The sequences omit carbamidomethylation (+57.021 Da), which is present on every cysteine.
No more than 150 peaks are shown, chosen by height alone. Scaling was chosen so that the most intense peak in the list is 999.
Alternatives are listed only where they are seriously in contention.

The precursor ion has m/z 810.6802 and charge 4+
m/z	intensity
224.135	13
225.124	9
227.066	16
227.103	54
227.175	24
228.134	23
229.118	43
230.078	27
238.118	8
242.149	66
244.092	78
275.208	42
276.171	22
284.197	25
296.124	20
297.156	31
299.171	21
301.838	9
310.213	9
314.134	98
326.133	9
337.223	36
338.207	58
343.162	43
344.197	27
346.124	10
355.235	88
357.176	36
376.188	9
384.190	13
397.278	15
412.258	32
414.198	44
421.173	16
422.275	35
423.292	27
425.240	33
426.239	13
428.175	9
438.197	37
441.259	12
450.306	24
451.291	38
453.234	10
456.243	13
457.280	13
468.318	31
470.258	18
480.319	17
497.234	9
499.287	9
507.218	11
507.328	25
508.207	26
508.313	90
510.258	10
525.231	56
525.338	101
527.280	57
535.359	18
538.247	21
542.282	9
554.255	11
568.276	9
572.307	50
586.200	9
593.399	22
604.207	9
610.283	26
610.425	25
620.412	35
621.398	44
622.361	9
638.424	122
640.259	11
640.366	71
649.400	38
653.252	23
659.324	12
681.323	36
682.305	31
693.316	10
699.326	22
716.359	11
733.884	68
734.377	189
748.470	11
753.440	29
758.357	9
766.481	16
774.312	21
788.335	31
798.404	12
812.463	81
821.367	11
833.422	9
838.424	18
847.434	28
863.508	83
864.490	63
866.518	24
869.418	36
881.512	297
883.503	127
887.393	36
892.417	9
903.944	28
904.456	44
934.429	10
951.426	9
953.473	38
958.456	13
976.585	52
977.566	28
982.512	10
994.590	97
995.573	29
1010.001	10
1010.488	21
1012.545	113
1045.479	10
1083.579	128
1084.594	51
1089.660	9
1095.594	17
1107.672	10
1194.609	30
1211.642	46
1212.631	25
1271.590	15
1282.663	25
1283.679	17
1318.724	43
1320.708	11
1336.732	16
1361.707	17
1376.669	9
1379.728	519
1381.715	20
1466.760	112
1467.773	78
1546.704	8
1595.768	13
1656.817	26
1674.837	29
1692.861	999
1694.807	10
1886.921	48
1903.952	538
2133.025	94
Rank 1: QILLGIQDLLNDPNPESPAQAEAYNLFKK (confident, 99%)
Monoisotopic mass: 3238.6874 Da | Mass error: +1.3 ppm | Intensity explained: 78% | Bond coverage: 26 of 28 | From protein: SUMO-conjugating enzyme UBC9 (SMACR_05584, A0A8S8ZFI8) | Protein positions: 110-138 | Taxon: Sordaria macrospora | Measured neutral mass: 3238.692 Da | Residues whose order the peaks leave open: Q1-I2
Fragment ions: 275.21 y2 +KK | 422.28 y3 +F | 535.36 y4 +L | 649.40 y5 +N | 812.46 y6 +Y | 883.50 y7 +A | 1012.55 y8 +E | 1083.58 y9 +A | 1211.64 y10 +Q | 1282.66 y11 +A | 1379.73 y12 +P | 1466.76 y13 +S | 733.88 y13++ | 798.40 y14++ +E | 1692.86 y15 +P | 903.94 y16++ +N | 1903.95 y17 +P | 1010.00 y18++ +D | 2133.03 y19 +N | 242.15 b2 +QI | 355.24 b3 +L | 468.32 b4 +L | 525.34 b5 +G | 638.42 b6 +I | 766.48 b7 +Q | 881.51 b8 +D | 994.59 b9 +L | 1107.67 b10 +L | 1336.73 b12 +ND | 1194.61 y10-NH3 | 1361.71 y12-H2O | 1674.84 y15-H2O | 838.42 y15-NH3++ | 1886.92 y17-NH3 | 225.12 b2-NH3 | 337.22 b3-H2O | 338.21 b3-NH3 | 450.31 b4-H2O | 451.29 b4-NH3 | 507.33 b5-H2O | 508.31 b5-NH3 | 620.41 b6-H2O | 621.40 b6-NH3 | 748.47 b7-H2O | 863.51 b8-H2O | 864.49 b8-NH3 | 976.59 b9-H2O | 977.57 b9-NH3 | 1089.66 b10-H2O | 1318.72 b12-H2O | 610.43 a6 | 227.10 internal-PE | 227.18 internal-IL | 228.13 internal-LN | 229.12 internal-DL | 230.08 internal-ND | 244.09 internal-QD | 276.17 internal-FK | 284.20 internal-LLG | 296.12 internal-PES-H2O | 297.16 internal-PAQ | 299.17 internal-GIQ | 314.13 internal-PES | 343.16 internal-LND | 357.18 internal-IQD | 384.19 internal-SPAQ | 397.28 internal-ILLG | 412.26 internal-LGIQ | 414.20 internal-GIQD | 428.18 internal-NPES | 438.20 internal-PNPE | 456.24 internal-DLLN | 470.26 internal-IQDL | 497.23 internal-PAQAE | 525.23 internal-PNPES | 610.28 internal-PESPAQ | 1467.77 y13 M+1

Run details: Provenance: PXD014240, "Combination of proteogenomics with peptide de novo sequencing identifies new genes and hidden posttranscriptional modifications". Sampled organism(s): Sordaria macrospora. Experimental condition: strain: R19027 (wild type); genotype: wild type; genome: PRJNA391581; material: mycelium; time: 7 days; medium: BMM liquid medium; method: trypsin digestion, pH 8. Digestion was done with trypsin.